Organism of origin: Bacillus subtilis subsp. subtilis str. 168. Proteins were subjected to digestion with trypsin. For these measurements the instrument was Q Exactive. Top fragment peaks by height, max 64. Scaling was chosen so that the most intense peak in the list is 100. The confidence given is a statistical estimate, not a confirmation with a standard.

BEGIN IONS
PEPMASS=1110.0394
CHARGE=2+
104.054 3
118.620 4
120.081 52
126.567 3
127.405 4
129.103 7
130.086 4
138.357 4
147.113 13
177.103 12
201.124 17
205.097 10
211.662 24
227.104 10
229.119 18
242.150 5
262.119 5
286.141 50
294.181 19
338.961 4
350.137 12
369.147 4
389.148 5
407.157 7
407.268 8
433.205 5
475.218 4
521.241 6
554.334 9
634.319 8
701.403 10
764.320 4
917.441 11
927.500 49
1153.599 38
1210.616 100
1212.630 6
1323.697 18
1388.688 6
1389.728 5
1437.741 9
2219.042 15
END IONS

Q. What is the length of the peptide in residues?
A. Peptide length = 19 residues.

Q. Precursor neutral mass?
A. It comes to 2218.064 Da, via (m/z − 1.00728) × 2.

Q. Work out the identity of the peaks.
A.
147.113  y1 +K
294.181  y2 +F
407.268  y3 +L
554.334  y4 +F
701.403  y5 +F
927.500  y7 +PE
1153.599  y9 +PE
1210.616  y10 +G
1323.697  y11 +L
1437.741  y12 +N
229.119  b2 +DL
286.141  b3 +G
433.205  b4 +F
129.103  y1-18
130.086  y1-17
764.320  b7-18
201.124  a2
177.103  GF-28 internal
205.097  GF internal
227.104  PE internal
262.119  FN internal
350.137  FSD internal
407.157  GFSD internal
521.241  PEFF internal
120.081  imm. F

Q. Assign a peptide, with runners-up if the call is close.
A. DLGFSDFNLGPEPEFFLFK (prob. 99%)

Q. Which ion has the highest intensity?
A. At m/z 1210.616 the ion is y10, which denotes the last 10 residues (GPEPEFFLFK), charge 1+.

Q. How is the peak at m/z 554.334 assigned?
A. m/z 554.334, ion y4, the last 4 residues (FLFK), charge 1+.

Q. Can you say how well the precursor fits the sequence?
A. theoretical_mz=1110.0384; error=+0.9 ppm.